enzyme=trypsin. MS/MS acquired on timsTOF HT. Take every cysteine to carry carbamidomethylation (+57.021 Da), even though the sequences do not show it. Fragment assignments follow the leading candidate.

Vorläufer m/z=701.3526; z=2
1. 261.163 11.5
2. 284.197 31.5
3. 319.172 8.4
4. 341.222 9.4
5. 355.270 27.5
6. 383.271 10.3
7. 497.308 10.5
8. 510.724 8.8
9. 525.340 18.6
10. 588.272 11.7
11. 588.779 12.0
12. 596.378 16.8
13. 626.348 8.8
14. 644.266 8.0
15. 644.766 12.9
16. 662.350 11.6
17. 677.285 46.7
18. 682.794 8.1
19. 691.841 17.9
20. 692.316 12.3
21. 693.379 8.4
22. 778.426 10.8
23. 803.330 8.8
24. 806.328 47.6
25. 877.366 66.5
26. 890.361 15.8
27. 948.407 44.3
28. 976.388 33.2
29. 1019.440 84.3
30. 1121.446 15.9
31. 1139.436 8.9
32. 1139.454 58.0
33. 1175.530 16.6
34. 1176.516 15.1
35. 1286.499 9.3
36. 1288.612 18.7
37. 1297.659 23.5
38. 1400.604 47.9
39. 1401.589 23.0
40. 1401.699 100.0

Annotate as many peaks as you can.
319.172 = y3 +SGR, 677.285 = y6 +QDD, 806.328 = y7 +E, 877.366 = y8 +A, 948.407 = y9 +A, 1019.440 = y10 +A, 1175.530 = y12 +GV, 588.272 = y12^2+, 1288.612 = y13 +L, 284.197 = b3 +LLG, 525.340 = b6 +VAA, 596.378 = b7 +A, 1401.699 = prec, 341.222 = LGVA internal, 588.779 = y12^2+ isotope

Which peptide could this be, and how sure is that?
1. LLGVAAAEQDDSGR [high]

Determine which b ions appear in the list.
b3, b6 and b7.